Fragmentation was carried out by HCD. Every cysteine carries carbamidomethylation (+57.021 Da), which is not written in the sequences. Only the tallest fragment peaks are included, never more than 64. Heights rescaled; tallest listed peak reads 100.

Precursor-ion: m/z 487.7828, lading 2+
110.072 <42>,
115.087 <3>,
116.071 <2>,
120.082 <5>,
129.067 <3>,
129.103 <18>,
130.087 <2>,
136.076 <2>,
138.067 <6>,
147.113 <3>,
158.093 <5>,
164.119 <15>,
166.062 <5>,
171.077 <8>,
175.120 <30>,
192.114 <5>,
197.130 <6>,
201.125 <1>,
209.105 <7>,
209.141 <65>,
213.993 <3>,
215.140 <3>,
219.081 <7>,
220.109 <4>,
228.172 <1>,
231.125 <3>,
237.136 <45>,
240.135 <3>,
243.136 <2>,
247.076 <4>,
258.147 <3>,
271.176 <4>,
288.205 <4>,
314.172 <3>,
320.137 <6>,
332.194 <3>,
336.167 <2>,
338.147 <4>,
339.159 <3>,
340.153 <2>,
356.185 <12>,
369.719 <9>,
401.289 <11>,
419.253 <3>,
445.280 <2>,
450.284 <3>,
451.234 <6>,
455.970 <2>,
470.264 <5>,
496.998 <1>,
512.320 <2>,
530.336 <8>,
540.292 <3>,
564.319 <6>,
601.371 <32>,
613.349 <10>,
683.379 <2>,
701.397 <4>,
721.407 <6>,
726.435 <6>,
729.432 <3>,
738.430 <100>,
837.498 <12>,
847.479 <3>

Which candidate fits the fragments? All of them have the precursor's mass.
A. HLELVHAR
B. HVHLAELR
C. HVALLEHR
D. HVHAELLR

Answer: D

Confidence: 99%
Ion assignments:
m/z 110.072: imm. H
m/z 158.093: y1-NH3
m/z 175.120: y1
m/z 209.105: HA internal
m/z 209.141: a2
m/z 215.140: EL-CO internal
m/z 237.136: b2
m/z 243.136: EL internal
m/z 271.176: y2-NH3
m/z 288.205: y2
m/z 314.172: AEL internal
m/z 320.137: HAE-H2O internal
m/z 338.147: HAE internal
m/z 356.185: b3-H2O
m/z 369.719: y6++
m/z 401.289: y3
m/z 419.253: y7++
m/z 451.234: HAEL internal
m/z 512.320: y4-H2O
m/z 530.336: y4
m/z 601.371: y5
m/z 721.407: y6-NH3
m/z 738.430: y6
m/z 837.498: y7